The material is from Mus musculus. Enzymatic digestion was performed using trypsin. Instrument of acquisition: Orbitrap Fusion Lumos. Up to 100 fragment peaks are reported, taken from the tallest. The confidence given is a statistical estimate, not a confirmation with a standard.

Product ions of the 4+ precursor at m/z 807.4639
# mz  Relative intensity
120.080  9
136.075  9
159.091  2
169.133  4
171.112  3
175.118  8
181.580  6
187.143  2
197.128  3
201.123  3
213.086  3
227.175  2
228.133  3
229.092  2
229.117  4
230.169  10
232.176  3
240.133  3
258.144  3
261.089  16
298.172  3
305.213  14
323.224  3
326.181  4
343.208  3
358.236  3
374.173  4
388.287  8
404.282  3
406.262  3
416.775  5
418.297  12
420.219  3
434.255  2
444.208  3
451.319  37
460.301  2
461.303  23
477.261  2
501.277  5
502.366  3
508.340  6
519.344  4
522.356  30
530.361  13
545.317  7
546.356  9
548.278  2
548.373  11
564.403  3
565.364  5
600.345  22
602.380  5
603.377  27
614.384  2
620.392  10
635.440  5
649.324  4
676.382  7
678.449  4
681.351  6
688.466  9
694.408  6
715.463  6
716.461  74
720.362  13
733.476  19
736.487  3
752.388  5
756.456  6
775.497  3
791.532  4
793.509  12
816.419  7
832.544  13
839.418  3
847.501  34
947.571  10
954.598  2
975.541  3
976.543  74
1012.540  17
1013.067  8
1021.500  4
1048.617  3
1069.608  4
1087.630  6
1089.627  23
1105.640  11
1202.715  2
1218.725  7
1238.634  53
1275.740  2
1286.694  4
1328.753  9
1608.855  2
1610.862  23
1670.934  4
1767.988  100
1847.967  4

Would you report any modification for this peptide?
Yes. Modification entry: a TMTpro tag on the N-terminus and a TMTpro tag on K13.

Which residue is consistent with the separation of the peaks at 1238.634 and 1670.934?
The gap comes to 432.300. The residue that fits is lysine (K) with a TMTpro tag, residue mass 432.302.

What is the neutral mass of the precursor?
The value is 3225.826 Da, the product of (m/z − 1.00728) and 4.

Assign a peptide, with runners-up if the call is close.
* (tmtpro)-LQGIMELLGSIPK(tmtpro)PEPVTDVSAPAR: confident

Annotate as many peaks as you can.
1767.988 [y14], 976.543 [b6], 716.461 [b4], 1238.634 [y12], 847.501 [b5], 603.377 [b3], 1089.627 [b7], 600.345 [y6], 1012.540 [y10], 261.089 [int. ME], 305.213 [whole tag], 530.361 [int. PK(tmtpro)], 418.297 [b1], 546.356 [b2], 688.466 [a4], 1328.753 [b10-H2O], 1013.067 [y17++], 175.118 [y1], 816.419 [y8], 756.456 [int. PK(tmtpro)PE], 501.277 [y5], 326.181 [y3-NH3], 1670.934 [y13], 1069.608 [y18++], 374.173 [int. IME], 169.133 [int. PV-CO], 240.133 [int. APA], 201.123 [int. SI], 258.144 [int. LGS], 343.208 [y3], 197.128 [int. PV], 171.112 [int. GI], 502.366 [int. PK(tmtpro)-CO], 227.175 [int. LL], 1202.715 [b8]

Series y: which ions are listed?
y1, y3, y5, y6, y8, y10, y12, y13, y14, y17 and y18.

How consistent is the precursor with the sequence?
The error is -0.8 ppm, given a calculated m/z of 807.4646.

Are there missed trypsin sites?
None were missed.